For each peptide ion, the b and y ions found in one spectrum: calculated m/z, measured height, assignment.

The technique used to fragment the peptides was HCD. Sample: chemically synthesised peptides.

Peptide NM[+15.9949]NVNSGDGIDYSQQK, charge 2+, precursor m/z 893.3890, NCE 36
147.113 (0.089) y1
262.086 (1.000) b2
275.171 (0.131) y2
376.129 (0.408) b3
403.230 (0.076) y3
475.197 (0.223) b4
490.262 (0.463) y4
589.240 (0.019) b5
653.325 (0.408) y5
768.352 (0.326) y6
881.436 (0.052) y7
938.458 (0.271) y8
1053.485 (0.051) y9
1110.506 (0.156) y10
1197.538 (0.155) y11
1311.581 (0.159) y12
1410.650 (0.021) y13

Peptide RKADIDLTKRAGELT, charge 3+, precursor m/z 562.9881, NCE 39
120.066 (0.542) y1
233.150 (0.076) y2
236.137 (0.124) b4(2+)
285.203 (0.037) b2
292.679 (0.043) b5(2+)
350.193 (0.165) b6(2+)
356.240 (0.047) b3
387.727 (0.015) y7(2+)
406.735 (0.039) b7(2+)
438.251 (0.019) y8(2+)
471.267 (0.827) b4
494.793 (0.028) y9(2+)
584.352 (0.091) b5
599.357 (0.073) b10(2+)
608.848 (0.015) y11(2+)
634.875 (0.021) b11(2+)
646.352 (0.090) y6
663.386 (0.130) b12(2+)
699.378 (0.850) b6
727.907 (1.000) b13(2+)
774.447 (0.207) y7
784.449 (0.075) b14(2+)
812.462 (0.064) b7
875.495 (0.244) y8
913.510 (0.040) b8
988.579 (0.057) y9
1041.605 (0.019) b9
1103.605 (0.032) y10

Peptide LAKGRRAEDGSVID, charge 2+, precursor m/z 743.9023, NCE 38
185.128 (0.022) b2
247.129 (0.073) y2
377.246 (0.020) b7(2+)
441.767 (0.103) b8(2+)
499.281 (1.000) b9(2+)
527.791 (0.045) b10(2+)
571.307 (0.157) b11(2+)
620.841 (0.187) b12(2+)
677.383 (0.228) b13(2+)
687.360 (0.019) y13(2+)

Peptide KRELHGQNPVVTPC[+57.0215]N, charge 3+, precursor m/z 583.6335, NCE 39
133.061 (0.414) y1
293.091 (0.385) y2
332.698 (0.030) b5(2+)
390.144 (0.574) y3
414.246 (0.024) b3
425.238 (0.103) b7(2+)
482.260 (1.000) b8(2+)
491.192 (0.063) y4
527.330 (0.046) b4
530.786 (0.604) b9(2+)
580.320 (0.651) b10(2+)
629.854 (0.264) b11(2+)
664.389 (0.135) b5
680.378 (0.095) b12(2+)
721.410 (0.052) b6
849.469 (0.081) b7
963.512 (0.167) b8

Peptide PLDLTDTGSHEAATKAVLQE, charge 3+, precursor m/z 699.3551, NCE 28
148.060 (0.253) y1
211.144 (0.439) b2
276.119 (0.275) y2
326.171 (0.567) b3
389.203 (0.162) y3
439.255 (0.132) b4
488.271 (0.049) y4
519.249 (0.116) b10(2+)
583.770 (0.161) b11(2+)
598.817 (0.082) y11(2+)
619.288 (0.131) b12(2+)
654.807 (0.053) b13(2+)
655.330 (0.155) b6
670.844 (0.076) y13(2+)
705.331 (0.078) b14(2+)
721.368 (0.298) y14(2+)
756.377 (0.096) b7
769.378 (0.088) b15(2+)
778.881 (0.112) y15(2+)
788.451 (0.085) y7
804.897 (0.139) b16(2+)
829.405 (0.367) y16(2+)
854.431 (0.184) b17(2+)
859.488 (0.101) y8
885.947 (0.251) y17(2+)
910.973 (0.092) b18(2+)
930.525 (0.182) y9
943.461 (1.000) y18(2+)
1000.003 (0.376) y19(2+)
1059.568 (0.131) y10

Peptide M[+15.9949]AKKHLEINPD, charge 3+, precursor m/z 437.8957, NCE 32
134.045 (0.120) y1
219.080 (0.044) b2
231.098 (1.000) y2
363.210 (0.068) b6(2+)
427.731 (0.317) b7(2+)
475.270 (0.081) b4
484.273 (0.373) b8(2+)
541.295 (0.341) b9(2+)
854.455 (0.078) b7

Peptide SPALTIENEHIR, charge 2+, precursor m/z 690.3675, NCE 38
175.119 (0.224) y1
185.092 (0.654) b2
256.129 (1.000) b3
288.203 (0.080) y2
369.213 (0.103) b4
399.199 (0.009) y6(2+)
425.262 (0.209) y3
455.741 (0.018) y7(2+)
470.261 (0.037) b5
506.265 (0.017) y8(2+)
554.305 (0.065) y4
562.807 (0.008) y9(2+)
646.852 (0.007) y11(2+)
668.347 (0.254) y5
797.390 (0.357) y6
910.474 (0.345) y7
1011.522 (0.734) y8
1124.606 (0.238) y9
1195.643 (0.205) y10

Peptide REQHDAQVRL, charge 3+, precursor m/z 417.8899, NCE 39
132.102 (0.016) y1
276.138 (0.217) b4(2+)
286.151 (0.376) b2
288.203 (0.072) y2
333.651 (0.436) b5(2+)
369.170 (0.117) b6(2+)
387.271 (0.140) y3
414.210 (1.000) b3
419.730 (0.016) y7(2+)
433.199 (0.040) b7(2+)
482.733 (0.015) b8(2+)
515.330 (0.191) y4
551.268 (0.093) b4
586.367 (0.443) y5
666.295 (0.074) b5
701.394 (0.307) y6
737.333 (0.033) b6
838.453 (0.021) y7
865.391 (0.010) b7

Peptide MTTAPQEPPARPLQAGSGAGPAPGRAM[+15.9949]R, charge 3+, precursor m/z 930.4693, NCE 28
175.119 (0.023) y1
233.095 (0.020) b2
334.143 (0.019) b3
405.180 (0.016) b4
759.334 (0.021) b7
774.404 (0.064) y7
928.478 (0.010) y9
931.465 (1.000) b19(2+)
1016.037 (0.072) y21(2+)
1193.114 (0.050) y24(2+)